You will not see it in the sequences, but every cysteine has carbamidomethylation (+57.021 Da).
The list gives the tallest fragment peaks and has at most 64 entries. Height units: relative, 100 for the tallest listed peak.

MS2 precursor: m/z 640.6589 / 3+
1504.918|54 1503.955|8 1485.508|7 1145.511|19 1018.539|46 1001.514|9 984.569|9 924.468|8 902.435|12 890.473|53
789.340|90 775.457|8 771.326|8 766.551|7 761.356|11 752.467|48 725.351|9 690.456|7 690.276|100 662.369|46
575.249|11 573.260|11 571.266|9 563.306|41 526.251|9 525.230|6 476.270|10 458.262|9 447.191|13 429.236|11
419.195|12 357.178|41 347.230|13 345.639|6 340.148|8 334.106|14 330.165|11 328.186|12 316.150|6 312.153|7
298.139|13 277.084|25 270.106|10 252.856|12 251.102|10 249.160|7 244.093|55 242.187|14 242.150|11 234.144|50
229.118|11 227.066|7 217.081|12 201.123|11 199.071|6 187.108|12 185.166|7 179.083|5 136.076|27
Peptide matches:
#1 M(ox)EGLQDVIQDIVSEIKS	99%
Monoisotopic mass: 1918.9558 Da
Precursor mass error: -0.5 ppm
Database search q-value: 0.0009
Protein match: Vitellogenin (NEMVEDRAFT_v1g205229, A7S177)
Location: 768-784
Taxon: Nematostella vectensis
Measured neutral mass: 1918.955 Da
Order not fixed by the main ion series: M1-E2, K16-S17
Peak identities:
b6 690.276
b7 789.340
internal QD 244.093
y8 890.473
y2 234.144
y6 662.369
y9 1018.539
y5 563.306
internal LQD 357.178
b2 277.084
b10 1145.511
b3 334.106
internal IK 242.187
y3 347.230
b4 447.191
internal VSE-H2O 298.139
b8 902.435
internal DVI 328.186
internal VS 187.108
internal SE 217.081
a4 419.195
internal DI 229.118
internal SEI 330.165
internal IVSE 429.236
internal LQ 242.150
internal DI-CO 201.123
b5 575.249
y4 476.270
b3-CH4SO 270.106
y9-NH3 1001.514
y4-H2O 458.262
y7 775.457
b7-H2O 771.326
internal SEI-H2O 312.153
internal VSE 316.150
internal SE-H2O 199.071

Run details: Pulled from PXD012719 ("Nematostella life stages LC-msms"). The material is from Nematostella vectensis. The proteins underwent trypsin digestion. Measurements were performed with Q Exactive as the instrument. Peaks come from MaxQuant's processed lists, in which most multiply charged fragments are given as 1+.